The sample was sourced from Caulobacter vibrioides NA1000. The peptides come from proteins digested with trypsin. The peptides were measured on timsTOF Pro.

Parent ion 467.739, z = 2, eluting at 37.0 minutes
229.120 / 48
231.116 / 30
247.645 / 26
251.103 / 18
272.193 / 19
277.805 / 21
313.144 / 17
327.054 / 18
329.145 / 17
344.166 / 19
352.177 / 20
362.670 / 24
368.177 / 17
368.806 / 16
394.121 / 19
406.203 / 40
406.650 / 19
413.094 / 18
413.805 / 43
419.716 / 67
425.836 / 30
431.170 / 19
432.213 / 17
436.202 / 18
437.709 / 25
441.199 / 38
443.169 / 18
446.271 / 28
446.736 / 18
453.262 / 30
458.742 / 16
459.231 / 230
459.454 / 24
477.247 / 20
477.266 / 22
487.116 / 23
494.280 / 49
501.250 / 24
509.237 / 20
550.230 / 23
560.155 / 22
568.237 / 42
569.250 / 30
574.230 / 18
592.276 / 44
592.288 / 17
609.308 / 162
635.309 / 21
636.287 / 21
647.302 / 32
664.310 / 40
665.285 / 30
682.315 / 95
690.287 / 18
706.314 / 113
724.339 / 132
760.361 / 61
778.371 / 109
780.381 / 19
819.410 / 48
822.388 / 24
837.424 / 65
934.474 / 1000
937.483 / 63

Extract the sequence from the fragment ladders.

With a charge of 2+, the precursor at m/z 467.739 amounts to 933.463 Da as a neutral molecule.

With water plus a proton (19.018) as the starting point, the y ladder from the C-terminus reads:
y(n) 494.280: +475.262 = an unresolved gap
y(n) 609.308: +115.028 = D
y(n) 724.339: +115.031 = D
y(n) 837.424: +113.085 = L/I
Delta (MH+ - last y): 97.05 = P

Series: b; read from: N-terminus; start: a proton (1.007):
b(n) 441.199: +440.192 = an unresolved gap
b(n) 760.361: +319.162 = a gap that may be R + Y (this step gives no order)
What is left from the last b ion to MH+ less water: 156.10 = R

Partial sequence: PLDD[319.162 Da]R. L is written for L/I.

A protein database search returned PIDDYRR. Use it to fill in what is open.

319.162: YR, 319.164 by calculation
The peptide's calculated mass is 933.467 Da.

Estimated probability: 0.98
What each peak is: {"y3": 494.280, "y4": 609.308, "y5": 724.339, "y5++": 362.670, "y6": 837.424, "b4": 441.199, "b6": 760.361, "y3-NH3": 477.266, "y4-NH3": 592.288, "y5-H2O": 706.314, "y6-H2O": 819.410, "parent-H2O++": 458.742, "parent-NH3++": 459.231, "parent": 934.474, "DDY internal": 394.121}